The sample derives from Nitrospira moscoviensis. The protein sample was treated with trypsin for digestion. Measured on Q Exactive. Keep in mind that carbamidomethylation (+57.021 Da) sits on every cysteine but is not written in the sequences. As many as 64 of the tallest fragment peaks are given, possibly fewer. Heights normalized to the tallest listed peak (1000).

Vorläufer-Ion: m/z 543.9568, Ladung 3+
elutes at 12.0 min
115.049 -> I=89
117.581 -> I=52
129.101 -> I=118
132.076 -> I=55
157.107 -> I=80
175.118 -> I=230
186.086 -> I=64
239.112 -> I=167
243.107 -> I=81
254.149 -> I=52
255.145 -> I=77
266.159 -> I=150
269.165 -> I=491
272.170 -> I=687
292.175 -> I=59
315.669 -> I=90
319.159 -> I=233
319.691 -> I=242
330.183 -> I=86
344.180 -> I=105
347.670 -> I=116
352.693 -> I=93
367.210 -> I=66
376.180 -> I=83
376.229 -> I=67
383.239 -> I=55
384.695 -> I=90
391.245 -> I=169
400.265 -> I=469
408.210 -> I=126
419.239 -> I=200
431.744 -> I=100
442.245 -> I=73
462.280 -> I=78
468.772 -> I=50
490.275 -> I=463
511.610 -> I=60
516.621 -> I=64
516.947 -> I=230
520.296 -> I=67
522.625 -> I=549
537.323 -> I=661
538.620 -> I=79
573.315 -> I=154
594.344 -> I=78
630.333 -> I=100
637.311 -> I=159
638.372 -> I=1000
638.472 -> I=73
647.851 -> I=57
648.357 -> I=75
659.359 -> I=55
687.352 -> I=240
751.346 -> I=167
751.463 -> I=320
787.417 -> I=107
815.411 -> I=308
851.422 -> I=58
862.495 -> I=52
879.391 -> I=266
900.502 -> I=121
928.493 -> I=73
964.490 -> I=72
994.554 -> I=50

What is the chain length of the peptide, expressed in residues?
It has 14 residues.

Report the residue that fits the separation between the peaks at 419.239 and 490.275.
Between the peaks lies a gap of 71.036, matching alanine (A), for which the residue mass is 71.037.

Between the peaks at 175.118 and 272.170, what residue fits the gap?
The spacing of 97.052 matches proline (P), whose residue mass is 97.053.

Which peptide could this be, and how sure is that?
RYVAM[Oxidation]GGQITHKPR - firm, 99%

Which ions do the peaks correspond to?
115.049 GG internal | 157.107 y(1)-18 | 175.118 y(1) | 186.086 GQ internal | 239.112 TH internal | 243.107 GGQ internal | 255.145 y(2)-17 | 266.159 HK internal | 269.165 y(4)^2+ | 272.170 y(2) | 292.175 a(2) | 319.159 b(5)^2+ | 319.691 y(5)^2+ | 347.670 b(6)^2+ | 367.210 THK internal | 376.180 b(7)^2+ | 376.229 y(6)^2+ | 383.239 y(3)-17 | 391.245 a(3) | 400.265 y(3) | 419.239 b(3) | 431.744 y(7)-17^2+ | 462.280 a(4) | 468.772 y(8)^2+ | 490.275 b(4) | 520.296 y(4)-17 | 522.625 parent-64^3+ | 537.323 y(4) | 573.315 b(5)-64 | 630.333 b(6)-64 | 637.311 b(5) | 638.372 y(5) | 687.352 b(7)-64 | 751.346 b(7) | 815.411 b(8)-64 | 928.493 b(9)-64

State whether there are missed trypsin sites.
Yes, 1; the enzyme did not cut after R1.

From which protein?
Putative Nitrite oxidoreductase, cytochrome c containing membrane subunit (NITMOv2_3640, A0A0K2GHE3), residues 333 to 346.